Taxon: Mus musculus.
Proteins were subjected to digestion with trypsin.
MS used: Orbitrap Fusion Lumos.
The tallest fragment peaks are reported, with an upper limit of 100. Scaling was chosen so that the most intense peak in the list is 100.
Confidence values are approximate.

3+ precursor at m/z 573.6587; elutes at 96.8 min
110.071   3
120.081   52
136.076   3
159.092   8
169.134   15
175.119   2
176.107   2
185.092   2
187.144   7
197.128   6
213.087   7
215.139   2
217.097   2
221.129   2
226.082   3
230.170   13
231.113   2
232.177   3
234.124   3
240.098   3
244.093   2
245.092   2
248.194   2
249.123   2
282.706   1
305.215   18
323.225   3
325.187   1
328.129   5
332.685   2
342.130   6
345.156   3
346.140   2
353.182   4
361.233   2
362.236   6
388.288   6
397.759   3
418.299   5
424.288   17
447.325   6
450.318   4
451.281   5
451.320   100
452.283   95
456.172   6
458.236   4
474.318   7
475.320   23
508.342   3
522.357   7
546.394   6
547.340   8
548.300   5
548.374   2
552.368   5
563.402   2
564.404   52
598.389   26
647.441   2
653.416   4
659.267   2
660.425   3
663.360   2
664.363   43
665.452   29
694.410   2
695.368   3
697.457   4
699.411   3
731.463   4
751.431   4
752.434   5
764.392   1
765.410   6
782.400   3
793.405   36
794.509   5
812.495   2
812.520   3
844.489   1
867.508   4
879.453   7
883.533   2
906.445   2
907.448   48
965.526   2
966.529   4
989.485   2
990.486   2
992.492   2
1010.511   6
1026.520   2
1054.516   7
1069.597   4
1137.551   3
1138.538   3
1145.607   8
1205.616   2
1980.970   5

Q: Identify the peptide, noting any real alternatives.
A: (tmtpro)-FPDENFTLK(tmtpro)
Estimated probability: 0.99
Could also be: none found

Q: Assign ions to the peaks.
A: Imm-F (120.081), PD-CO internal (185.092), TL-CO internal (187.144), TL-H2O internal (197.128), PD internal (213.087), TL internal (215.139), FT-CO internal (221.129), EN-H2O internal (226.082), FT-H2O internal (231.113), EN internal (244.093), FT internal (249.123), y2^2 (282.706), tag ion (305.215), PDE internal (342.130), y4-H2O^2 (397.759), a1 (424.288), y1 (451.320), b1 (452.283), PDEN internal (456.172), y2-H2O (546.394), y2 (564.404), y3-H2O (647.441), b3 (664.363), y3 (665.452), a4 (765.410), b4 (793.405), y4-H2O (794.509), y4 (812.520), a5 (879.453), b5 (907.448), a6 (1026.520), b6 (1054.516), b7-H2O (1137.551), b7-NH3 (1138.538)

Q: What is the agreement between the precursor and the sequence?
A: From the calculated m/z, 573.6585, an error of +0.4 ppm follows.